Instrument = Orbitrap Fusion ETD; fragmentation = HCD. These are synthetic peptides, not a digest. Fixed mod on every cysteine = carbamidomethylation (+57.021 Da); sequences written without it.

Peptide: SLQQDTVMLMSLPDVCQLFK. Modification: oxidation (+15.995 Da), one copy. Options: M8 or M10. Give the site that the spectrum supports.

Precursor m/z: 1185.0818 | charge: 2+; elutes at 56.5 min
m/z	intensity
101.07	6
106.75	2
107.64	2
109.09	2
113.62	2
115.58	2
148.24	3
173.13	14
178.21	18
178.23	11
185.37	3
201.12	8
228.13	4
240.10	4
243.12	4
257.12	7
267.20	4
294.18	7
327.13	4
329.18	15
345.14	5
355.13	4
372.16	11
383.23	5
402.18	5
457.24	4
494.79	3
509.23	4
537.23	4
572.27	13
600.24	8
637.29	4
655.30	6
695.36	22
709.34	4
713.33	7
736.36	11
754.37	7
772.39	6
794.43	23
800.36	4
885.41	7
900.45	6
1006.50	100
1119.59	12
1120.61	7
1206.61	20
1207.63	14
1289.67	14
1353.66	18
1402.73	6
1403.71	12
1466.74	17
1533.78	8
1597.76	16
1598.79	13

The fragment evidence, y(11)+ at 1353.66 and y(12)+ at 1466.74, agrees with M10 but not with M8. The location is M10: SLQQDTVMLM[Oxidation]SLPDVCQLFK.

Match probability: 0.99
Annotation: immonium Q (101.07), a(2)+ (173.13), b(2)+ (201.12), int QQ (257.12), y(2)+ (294.18), int QDT-H2O (327.13), b(3)+ (329.18), int QDT (345.14), int QQD (372.16), int CQL (402.18), b(4)+ (457.24), b(5)+ (572.27), int PDVCQ (600.24), b(6)-H2O+ (655.30), y(5)+ (695.36), int PDVCQL (713.33), b(7)-H2O+ (754.37), b(7)+ (772.39), y(6)+ (794.43), b(8)-H2O+ (885.41), y(8)+ (1006.50), y(9)+ (1119.59), y(9)+ isotope (1120.61), y(10)+ (1206.61), y(10)+ isotope (1207.63), y(11)-CH4SO+ (1289.67), y(11)+ (1353.66), y(12)-CH4SO+ (1402.73), y(12)+ (1466.74), y(13)-CH4SO+ (1533.78), y(13)+ (1597.76), y(13)+ isotope (1598.79)